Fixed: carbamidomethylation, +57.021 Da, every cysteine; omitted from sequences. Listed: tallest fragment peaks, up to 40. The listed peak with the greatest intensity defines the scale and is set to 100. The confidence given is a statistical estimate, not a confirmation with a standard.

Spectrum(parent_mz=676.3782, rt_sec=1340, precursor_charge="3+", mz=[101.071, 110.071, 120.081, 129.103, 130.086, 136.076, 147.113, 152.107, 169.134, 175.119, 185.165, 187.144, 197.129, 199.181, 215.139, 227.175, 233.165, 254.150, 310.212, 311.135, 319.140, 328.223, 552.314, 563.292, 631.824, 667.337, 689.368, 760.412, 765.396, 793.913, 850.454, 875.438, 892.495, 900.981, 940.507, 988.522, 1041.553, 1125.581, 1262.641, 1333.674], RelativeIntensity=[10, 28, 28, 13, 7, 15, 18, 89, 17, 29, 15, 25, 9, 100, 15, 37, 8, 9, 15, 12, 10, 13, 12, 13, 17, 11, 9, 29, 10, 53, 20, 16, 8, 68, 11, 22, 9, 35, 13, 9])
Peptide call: LITLGK(cr)AHHLDAHYITR (high, 99%)
Calculated mass: 2026.1112 Da
Bond coverage: 13 of 16
Species: Escherichia coli
Measured neutral mass: 2026.113 Da
What each peak is:
- immonium H, 110.071
- immonium Y, 136.076
- y1, 175.119
- int IT-CO, 187.144
- int IT-H2O, 197.129
- a2, 199.181
- int IT, 215.139
- b2, 227.175
- int GK(cr), 254.150
- b3-H2O, 310.212
- b3, 328.223
- y4, 552.314
- y9++, 563.292
- y10++, 631.824
- y11++, 667.337
- y5, 689.368
- y6, 760.412
- y12++, 765.396
- y13++, 793.913
- y14++, 850.454
- y7, 875.438
- y15++, 900.981
- y8, 988.522
- y9, 1125.581
- y10, 1262.641
- y11, 1333.674

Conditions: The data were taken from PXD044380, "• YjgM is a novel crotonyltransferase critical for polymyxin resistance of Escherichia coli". Sample: Escherichia coli. Sample details: material: whole-cell protein; genotype: wild type; extract: crotonyl-lysine peptide enrichment. The enzyme used for digestion was trypsin. Measured on Q Exactive (HCD).